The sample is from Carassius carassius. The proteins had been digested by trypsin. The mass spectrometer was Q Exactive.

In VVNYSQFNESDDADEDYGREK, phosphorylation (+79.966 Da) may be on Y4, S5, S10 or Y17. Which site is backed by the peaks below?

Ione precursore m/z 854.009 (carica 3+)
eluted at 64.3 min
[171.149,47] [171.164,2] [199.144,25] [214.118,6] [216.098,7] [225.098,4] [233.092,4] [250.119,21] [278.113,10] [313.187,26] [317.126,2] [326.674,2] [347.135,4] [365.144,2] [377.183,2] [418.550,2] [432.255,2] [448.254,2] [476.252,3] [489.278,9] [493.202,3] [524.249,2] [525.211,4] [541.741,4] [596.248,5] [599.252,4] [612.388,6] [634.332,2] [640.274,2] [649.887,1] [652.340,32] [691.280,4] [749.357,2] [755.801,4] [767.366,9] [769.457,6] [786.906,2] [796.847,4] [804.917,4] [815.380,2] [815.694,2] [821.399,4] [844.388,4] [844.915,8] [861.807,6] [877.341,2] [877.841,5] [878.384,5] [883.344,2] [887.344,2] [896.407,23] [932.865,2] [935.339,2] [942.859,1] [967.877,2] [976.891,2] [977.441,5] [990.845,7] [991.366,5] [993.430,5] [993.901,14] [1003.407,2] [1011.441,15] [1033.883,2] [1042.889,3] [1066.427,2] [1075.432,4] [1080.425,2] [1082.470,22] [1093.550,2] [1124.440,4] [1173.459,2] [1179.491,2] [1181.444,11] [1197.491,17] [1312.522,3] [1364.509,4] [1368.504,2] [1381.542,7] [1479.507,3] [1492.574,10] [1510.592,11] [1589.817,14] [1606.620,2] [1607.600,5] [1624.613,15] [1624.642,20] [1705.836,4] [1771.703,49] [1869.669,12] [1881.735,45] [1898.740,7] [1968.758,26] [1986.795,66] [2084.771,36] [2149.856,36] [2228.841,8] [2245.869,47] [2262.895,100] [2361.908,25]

Judged by y14++ at 861.807, y12 at 1479.507 and y15 at 1869.669, the fit is to S10 and not to S5. S10 accounts for y14++ at 861.807, y15 at 1869.669 and y17 at 2084.771, which Y4 cannot do. y5 at 652.340, y7 at 896.407 and y9 at 1082.470 can be matched with the modification on S10, but not with it on Y17. Site: S10. Peptide: VVNYSQFNES[Phospho]DDADEDYGREK.

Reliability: firm
Interpreted peaks: 432.255: y3 | 489.278: y4 | 652.340: y5 | 326.674: y5++ | 767.366: y6 | 896.407: y7 | 1011.441: y8 | 1082.470: y9 | 541.741: y9++ | 1197.491: y10 | 599.252: y10++ | 1312.522: y11 | 1479.507: y12 | 861.807: y14++ | 1869.669: y15 | 935.339: y15++ | 2084.771: y17 | 1042.889: y17++ | 2361.908: y19 | 1181.444: y19++ | 199.144: b2 | 313.187: b3 | 476.252: b4 | 634.332: y5-H2O | 749.357: y6-H2O | 993.430: y8-H2O | 1179.491: y10-H2O | 1381.542: y12-H3PO4 | 691.280: y12-H3PO4++ | 1510.592: y13-H3PO4 | 755.801: y13-H3PO4++ | 1624.642: y14-H3PO4 | 1771.703: y15-H3PO4 | 990.845: y16-NH3++ | 1986.795: y17-H3PO4 | 993.901: y17-H3PO4++ | 1033.883: y17-H2O++ | 2149.856: y18-H3PO4 | 1075.432: y18-H3PO4++ | 171.149: a2 | 448.254: a4 | 214.118: int(VN) | 216.098: int(SQ) | 250.119: int(NY-CO) | 278.113: int(NY) | 347.135: int(NYS-H2O) | 365.144: int(NYS) | 377.183: int(VNY) | 493.202: int(NYSQ)